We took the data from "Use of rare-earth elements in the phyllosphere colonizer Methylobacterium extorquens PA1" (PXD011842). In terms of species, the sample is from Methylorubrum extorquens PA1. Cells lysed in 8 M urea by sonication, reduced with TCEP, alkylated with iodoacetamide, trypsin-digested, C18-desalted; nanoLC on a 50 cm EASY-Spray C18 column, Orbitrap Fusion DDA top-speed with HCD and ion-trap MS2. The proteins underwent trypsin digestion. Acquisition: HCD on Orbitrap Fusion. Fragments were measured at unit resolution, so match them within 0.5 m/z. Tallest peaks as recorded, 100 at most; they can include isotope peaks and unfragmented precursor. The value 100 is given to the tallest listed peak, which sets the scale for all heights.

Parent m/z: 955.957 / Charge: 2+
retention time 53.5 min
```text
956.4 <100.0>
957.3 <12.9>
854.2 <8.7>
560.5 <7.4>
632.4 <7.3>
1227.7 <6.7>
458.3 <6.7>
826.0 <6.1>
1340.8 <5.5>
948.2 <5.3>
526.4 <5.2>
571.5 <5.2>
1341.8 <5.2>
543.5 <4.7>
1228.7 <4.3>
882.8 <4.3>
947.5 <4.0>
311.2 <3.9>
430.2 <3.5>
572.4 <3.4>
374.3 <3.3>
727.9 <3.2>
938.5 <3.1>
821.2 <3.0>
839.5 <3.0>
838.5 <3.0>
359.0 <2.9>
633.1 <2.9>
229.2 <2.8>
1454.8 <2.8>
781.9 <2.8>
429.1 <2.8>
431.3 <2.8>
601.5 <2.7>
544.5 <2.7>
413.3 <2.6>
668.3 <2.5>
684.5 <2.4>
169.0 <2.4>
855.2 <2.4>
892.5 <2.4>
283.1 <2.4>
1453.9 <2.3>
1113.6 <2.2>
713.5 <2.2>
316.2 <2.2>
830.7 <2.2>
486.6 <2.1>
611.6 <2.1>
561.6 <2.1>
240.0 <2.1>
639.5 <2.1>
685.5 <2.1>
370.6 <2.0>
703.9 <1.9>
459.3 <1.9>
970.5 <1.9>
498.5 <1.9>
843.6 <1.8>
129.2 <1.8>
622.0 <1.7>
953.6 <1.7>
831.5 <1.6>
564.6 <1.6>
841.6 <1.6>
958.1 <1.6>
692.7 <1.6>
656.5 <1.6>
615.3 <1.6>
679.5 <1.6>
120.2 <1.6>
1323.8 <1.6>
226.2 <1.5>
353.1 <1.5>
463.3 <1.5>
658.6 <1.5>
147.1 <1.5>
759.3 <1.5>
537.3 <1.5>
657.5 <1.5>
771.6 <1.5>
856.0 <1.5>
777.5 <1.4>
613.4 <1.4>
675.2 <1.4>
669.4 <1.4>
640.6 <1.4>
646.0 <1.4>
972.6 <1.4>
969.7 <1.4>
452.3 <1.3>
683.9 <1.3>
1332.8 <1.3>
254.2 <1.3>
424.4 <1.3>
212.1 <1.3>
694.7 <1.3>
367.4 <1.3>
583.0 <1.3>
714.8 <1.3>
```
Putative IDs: {"FGGPVILNC(+57.02)DYDGERAK": 0.99}
Mods: carbamidomethylation on C9
Explained intensity: 21%
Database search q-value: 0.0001
Taxon: Methylorubrum extorquens
What each peak is:
- y15^2+, 854.2
- y5, 560.5
- y10, 1227.7
- b5, 458.3
- y11, 1340.8
- b6, 571.5
- y11 13C, 1341.8
- y10 13C, 1228.7
- y16^2+, 882.8
- y3, 374.3
- y7, 838.5
- b7, 684.5
- y12, 1453.9
- y9, 1113.6
- y5 13C, 561.6
- b5 13C, 459.3
- y1-H2O, 129.2
- y8, 953.6
- a7, 656.5